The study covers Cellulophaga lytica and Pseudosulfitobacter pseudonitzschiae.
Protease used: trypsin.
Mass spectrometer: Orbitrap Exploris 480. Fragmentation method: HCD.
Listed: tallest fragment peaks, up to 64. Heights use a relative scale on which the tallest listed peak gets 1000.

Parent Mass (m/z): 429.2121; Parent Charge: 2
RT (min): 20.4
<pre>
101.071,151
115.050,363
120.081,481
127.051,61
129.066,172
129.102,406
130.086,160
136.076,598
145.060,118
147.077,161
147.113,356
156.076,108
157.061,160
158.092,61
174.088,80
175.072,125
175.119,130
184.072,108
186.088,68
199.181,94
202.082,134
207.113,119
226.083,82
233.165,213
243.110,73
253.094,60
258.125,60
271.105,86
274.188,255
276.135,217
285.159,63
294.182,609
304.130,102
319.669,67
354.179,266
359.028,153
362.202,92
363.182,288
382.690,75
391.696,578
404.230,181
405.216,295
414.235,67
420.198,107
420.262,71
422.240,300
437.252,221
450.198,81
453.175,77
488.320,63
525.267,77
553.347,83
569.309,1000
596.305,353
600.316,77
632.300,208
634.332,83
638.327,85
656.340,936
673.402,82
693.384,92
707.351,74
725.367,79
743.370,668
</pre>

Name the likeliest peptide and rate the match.
GGSSFQFK [99%]

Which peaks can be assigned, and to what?
147.11 y1; 294.18 y2; 422.24 y3; 569.31 y4; 285.16 y4(2+); 656.34 y5; 743.37 y6; 115.05 b2; 202.08 b3; 129.10 y1-H2O; 130.09 y1-NH3; 404.23 y3-H2O; 405.22 y3-NH3; 638.33 y5-H2O; 319.67 y5-H2O(2+); 725.37 y6-H2O; 363.18 y6-H2O(2+); 391.70 y7-H2O(2+); 184.07 b3-H2O; 271.11 b4-H2O; 174.09 a3; 127.05 internal GS-H2O; 145.06 internal GS; 147.08 internal SS-CO; 157.06 internal SS-H2O; 175.07 internal SS; 276.14 internal FQ; 450.20 internal SSFQ; 101.07 Imm-Q; 120.08 Imm-F

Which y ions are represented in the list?
y1, y2, y3, y4, y5 and y6.